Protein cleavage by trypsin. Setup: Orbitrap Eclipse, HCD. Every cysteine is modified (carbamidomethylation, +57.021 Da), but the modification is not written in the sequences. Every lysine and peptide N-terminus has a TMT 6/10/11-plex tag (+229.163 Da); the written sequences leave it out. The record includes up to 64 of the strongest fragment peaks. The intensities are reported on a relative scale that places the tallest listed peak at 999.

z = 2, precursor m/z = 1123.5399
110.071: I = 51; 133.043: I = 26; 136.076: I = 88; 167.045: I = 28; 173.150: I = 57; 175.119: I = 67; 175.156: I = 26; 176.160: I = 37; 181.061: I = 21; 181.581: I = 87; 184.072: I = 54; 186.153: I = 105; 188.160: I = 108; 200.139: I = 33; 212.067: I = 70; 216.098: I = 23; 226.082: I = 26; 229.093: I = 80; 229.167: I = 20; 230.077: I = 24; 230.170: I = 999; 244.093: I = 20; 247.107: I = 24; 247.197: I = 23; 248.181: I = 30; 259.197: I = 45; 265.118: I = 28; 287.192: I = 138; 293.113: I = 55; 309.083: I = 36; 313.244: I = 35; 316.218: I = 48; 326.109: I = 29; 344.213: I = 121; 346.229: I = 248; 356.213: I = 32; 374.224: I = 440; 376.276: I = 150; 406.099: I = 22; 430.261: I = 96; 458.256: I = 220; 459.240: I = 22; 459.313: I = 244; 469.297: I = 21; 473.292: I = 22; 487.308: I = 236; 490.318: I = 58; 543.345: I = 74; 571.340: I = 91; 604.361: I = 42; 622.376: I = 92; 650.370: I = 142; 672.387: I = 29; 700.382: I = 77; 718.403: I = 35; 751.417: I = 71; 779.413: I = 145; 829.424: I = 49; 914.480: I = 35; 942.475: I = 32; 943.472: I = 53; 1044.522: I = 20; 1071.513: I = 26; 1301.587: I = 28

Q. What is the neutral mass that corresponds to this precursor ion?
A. First m/z − 1.00728, then × 2: 2245.065 Da.

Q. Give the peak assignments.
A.
136.076 imm. Y
230.170 tag ion
259.197 a1
287.192 b1
346.229 a2
356.213 b2-H2O
374.224 b2
376.276 y1
459.313 a3
469.297 b3-H2O
473.292 y2-NH3
487.308 b3
490.318 y2
604.361 y3
622.376 a4
650.370 b4
718.403 y4
751.417 a5
779.413 b5
914.480 a6
942.475 b6
1071.513 b7

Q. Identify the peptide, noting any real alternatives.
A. GSIYEYENDNNNNNK
Certainty: high

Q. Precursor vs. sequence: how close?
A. Against the calculated m/z of 1123.5399, the error is 0.0 ppm.